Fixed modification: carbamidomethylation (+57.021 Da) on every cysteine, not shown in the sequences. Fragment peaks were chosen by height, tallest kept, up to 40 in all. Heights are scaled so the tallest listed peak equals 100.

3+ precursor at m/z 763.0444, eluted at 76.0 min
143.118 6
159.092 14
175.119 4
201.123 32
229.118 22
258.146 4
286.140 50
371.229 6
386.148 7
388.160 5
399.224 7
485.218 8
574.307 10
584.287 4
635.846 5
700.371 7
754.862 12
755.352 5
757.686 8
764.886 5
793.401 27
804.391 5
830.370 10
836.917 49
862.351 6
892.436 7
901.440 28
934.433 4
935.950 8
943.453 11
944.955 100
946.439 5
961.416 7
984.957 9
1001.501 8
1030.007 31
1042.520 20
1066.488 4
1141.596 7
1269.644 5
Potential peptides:
#1 DLGLSESGEEVNAAILDEGGRR, 99%
Modifications: none
Chemical formula: C93H155N29O38
Calculated monoisotopic mass: 2286.1088 Da
Error: +1.1 ppm
Share of listed intensity explained: 71%
Backbone bonds with an ion: 11 of 21
Organism: Bos taurus
Order not fixed by the main ion series: D1-L2, V11-D17, E18-R21
Fragment ions: 175.119: y1 | 201.123: a2 | 229.118: b2 | 258.146: a3 | 286.140: b3 | 371.229: a4 | 399.224: b4 | 574.307: y5 | 635.846: y12(2+) | 700.371: y13(2+) | 764.886: y14(2+) | 793.401: y15(2+) | 836.917: y16(2+) | 892.436: y17-H2O(2+) | 901.440: y17(2+) | 935.950: y18-H2O(2+) | 944.955: y18(2+) | 1001.501: y19(2+) | 1030.007: y20(2+)
Further peaks fit a co-eluting peptide: CPQVVISFYEER/2 at m/z 763.87, with 386.148: b3 | 485.218: b4 | 584.287: b5 | 830.370: y6 | 943.453: y7 | 1042.520: y8 | 1141.596: y9 | 1269.644: y10

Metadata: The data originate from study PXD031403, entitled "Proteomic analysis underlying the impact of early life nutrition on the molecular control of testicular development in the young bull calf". The sample derives from Bos taurus. Sample conditions: material: testes parenchyma. The enzyme used for digestion was trypsin. Setup: Q Exactive, HCD.